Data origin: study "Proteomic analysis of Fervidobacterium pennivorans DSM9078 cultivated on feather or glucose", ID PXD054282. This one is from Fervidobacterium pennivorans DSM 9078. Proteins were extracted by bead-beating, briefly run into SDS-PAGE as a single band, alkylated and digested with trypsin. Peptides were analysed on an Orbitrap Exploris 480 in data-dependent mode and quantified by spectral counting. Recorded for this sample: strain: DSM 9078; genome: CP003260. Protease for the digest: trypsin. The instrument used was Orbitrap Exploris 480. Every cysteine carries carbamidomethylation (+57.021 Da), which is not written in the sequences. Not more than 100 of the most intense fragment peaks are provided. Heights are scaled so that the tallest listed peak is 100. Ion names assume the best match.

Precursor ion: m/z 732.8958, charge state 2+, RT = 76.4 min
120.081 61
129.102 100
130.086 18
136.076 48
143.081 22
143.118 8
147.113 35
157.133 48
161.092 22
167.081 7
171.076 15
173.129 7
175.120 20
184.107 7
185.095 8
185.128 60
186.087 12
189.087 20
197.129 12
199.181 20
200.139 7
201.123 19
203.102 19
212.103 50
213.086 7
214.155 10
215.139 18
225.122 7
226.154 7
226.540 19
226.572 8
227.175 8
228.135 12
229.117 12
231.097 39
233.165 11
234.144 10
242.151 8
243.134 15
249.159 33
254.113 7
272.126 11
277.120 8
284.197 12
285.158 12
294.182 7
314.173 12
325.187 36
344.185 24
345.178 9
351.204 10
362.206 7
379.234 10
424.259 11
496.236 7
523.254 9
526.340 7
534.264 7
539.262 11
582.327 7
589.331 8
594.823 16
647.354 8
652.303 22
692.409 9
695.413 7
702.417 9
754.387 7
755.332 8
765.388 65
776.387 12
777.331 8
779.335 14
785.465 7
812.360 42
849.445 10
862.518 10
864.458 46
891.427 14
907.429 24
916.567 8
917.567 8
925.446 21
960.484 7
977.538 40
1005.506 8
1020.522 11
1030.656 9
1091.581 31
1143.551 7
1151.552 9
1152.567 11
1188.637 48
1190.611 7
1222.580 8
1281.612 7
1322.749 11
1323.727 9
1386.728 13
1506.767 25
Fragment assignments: 136.076 (Imm-Y) | 175.120 (y1) | 249.159 (a2) | 325.187 (LPN internal) | 523.254 (y4) | 594.823 (y10++) | 652.303 (y5) | 765.388 (y6) | 864.458 (y7) | 977.538 (y8) | 1091.581 (y9) | 1188.637 (y10)
First choice: YLPNLVIEQYGR (confidence 99%)
Modifications: none; Explained intensity: 24%; Protein: Cob(I)alamin adenosyltransferase (Ferpe_1707, H9UE21); Taxon: Fervidobacterium pennivorans
Likely also present: IAEMIMELSNSAR, 2+, precursor 732.86. Ions: 185.128 (b2) | 314.173 (b3) | 534.264 (y5) | 776.387 (y7) | 907.429 (y8) | 1151.552 (y10)